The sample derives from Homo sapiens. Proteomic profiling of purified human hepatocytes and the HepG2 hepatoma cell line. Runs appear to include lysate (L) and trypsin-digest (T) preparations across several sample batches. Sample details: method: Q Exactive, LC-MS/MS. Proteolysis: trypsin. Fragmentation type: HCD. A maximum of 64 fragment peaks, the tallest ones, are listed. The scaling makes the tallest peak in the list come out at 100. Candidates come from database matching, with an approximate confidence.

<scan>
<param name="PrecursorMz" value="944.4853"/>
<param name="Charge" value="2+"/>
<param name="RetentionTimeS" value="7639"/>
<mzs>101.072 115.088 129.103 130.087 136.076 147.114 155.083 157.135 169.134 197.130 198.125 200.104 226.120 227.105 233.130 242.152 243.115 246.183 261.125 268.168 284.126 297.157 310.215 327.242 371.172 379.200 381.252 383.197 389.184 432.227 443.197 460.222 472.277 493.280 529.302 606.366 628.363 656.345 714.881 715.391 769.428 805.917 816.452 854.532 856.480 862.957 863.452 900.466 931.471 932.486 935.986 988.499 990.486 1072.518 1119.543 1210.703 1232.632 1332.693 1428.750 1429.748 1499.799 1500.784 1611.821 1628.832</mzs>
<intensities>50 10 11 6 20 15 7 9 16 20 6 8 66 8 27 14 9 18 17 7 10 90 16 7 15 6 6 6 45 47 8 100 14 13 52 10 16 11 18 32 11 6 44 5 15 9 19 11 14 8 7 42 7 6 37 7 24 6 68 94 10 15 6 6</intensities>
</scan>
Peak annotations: [(147.114, "y1"), (246.183, "y2"), (472.277, "y4"), (529.302, "y5"), (816.452, "y8"), (931.471, "y9"), (988.499, "y10"), (1119.543, "y11"), (1232.632, "y12"), (1428.750, "y14"), (714.881, "y14²⁺"), (1499.799, "y15"), (862.957, "y17²⁺"), (261.125, "b2"), (389.184, "b3"), (460.222, "b4"), (656.345, "b6"), (769.428, "b7"), (900.466, "b8"), (1072.518, "b10"), (129.103, "y1-H2O"), (130.087, "y1-NH3"), (805.917, "y16-NH3²⁺"), (243.115, "b2-H2O"), (371.172, "b3-H2O"), (443.197, "b4-NH3"), (233.130, "a2"), (432.227, "a4"), (155.083, "int. GP"), (169.134, "int. PV-CO"), (197.130, "int. PV"), (198.125, "int. PQ-CO"), (200.104, "int. QA"), (226.120, "int. PQ"), (227.105, "int. PE"), (268.168, "int. APV"), (284.126, "int. GPE"), (297.157, "int. PQA"), (310.215, "int. PVI"), (381.252, "int. APVI"), (383.197, "int. VGPE"), (493.280, "int. PQAPV"), (606.366, "int. PQAPVI"), (101.072, "immonium Q"), (136.076, "immonium Y"), (1429.748, "y14 iso1")]
Likeliest peptide: YPQAPVIMGN[Deamidated]TSVGPEVK
ID confidence: 99%
Modifications: deamidation on N10; Precursor error: +6.0 ppm; Cleavages seen: 13 of 17; Residues the ladder does not order: P5-V6, T11-V13, P15-E16